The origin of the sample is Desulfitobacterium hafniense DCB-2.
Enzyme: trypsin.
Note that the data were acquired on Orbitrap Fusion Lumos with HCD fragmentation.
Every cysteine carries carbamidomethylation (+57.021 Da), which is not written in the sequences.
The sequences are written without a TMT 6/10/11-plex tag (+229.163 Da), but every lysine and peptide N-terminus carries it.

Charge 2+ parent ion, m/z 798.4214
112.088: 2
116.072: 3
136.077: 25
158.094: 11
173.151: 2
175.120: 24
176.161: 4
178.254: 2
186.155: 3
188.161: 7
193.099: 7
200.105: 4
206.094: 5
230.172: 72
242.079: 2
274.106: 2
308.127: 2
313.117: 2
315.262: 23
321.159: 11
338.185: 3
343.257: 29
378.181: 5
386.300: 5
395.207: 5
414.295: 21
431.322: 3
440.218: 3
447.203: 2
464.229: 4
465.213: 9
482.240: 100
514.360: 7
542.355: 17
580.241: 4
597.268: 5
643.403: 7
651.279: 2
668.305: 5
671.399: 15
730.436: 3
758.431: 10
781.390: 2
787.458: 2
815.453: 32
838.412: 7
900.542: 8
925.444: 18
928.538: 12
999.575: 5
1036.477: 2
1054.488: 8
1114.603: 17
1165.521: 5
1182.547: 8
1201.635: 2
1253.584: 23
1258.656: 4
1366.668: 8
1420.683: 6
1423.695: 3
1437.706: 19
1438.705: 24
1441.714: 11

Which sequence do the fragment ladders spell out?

The neutral mass is 1594.828 Da for the 2+ precursor at m/z 798.4214.

y ions: C-terminus first, starting mass water plus a proton (19.018):
y1 175.120: +156.102 = R
y2 338.185: +163.065 = Y
y3 395.207: +57.022 = G
y4 482.240: +87.033 = S
y5 597.268: +115.028 = D
y6 668.305: +71.037 = A
y7 781.390: +113.085 = L/I
y8 838.412: +57.022 = G
y9 925.444: +87.032 = S
y10 1054.488: +129.044 = E
y11 1182.547: +128.059 = Q
y12 1253.584: +71.037 = A
Remaining mass between the last y ion and MH+: 342.25 = L/I with the terminal +229.16

b ions in order from the N-terminus, measured from a proton (1.007):
b1 343.257: +342.250 = L/I with the terminal +229.16
b2 414.295: +71.038 = A
b3 542.355: +128.060 = Q
b4 671.399: +129.044 = E
b5 758.431: +87.032 = S
b6 815.453: +57.022 = G
b7 928.538: +113.085 = L/I
b8 999.575: +71.037 = A
b9 1114.603: +115.028 = D
b10 1201.635: +87.032 = S
b11 1258.656: +57.021 = G
What remains between the final b ion and the whole peptide (MH+, less water)? 319.17 = possibly R + Y

The match is the peptide LAQESGIADSGYR. Its calculated mass is 1594.815 Da. The mass differences alone cannot distinguish L from I.

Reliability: 0.99
Peak annotations: R-NH3 immonium (112.088); Y immonium (136.077); y1-NH3 (158.094); y1 (175.120); int(AQ) (200.105); whole tag (230.172); int(ESG) (274.106); int(SGY) (308.127); a1 (315.262); y2-NH3 (321.159); y2 (338.185); b1 (343.257); y3-NH3 (378.181); a2 (386.300); y3 (395.207); b2 (414.295); y4-H2O (464.229); y4-NH3 (465.213); y4 (482.240); a3 (514.360); b3 (542.355); y5-NH3 (580.241); y5 (597.268); a4 (643.403); y6-NH3 (651.279); y6 (668.305); b4 (671.399); a5 (730.436); b5 (758.431); y7 (781.390); a6 (787.458); b6 (815.453); y8 (838.412); a7 (900.542); y9 (925.444); b7 (928.538); b8 (999.575); y10-H2O (1036.477); y10 (1054.488); b9 (1114.603); y11-NH3 (1165.521); y11 (1182.547); b10 (1201.635); y12 (1253.584); b11 (1258.656)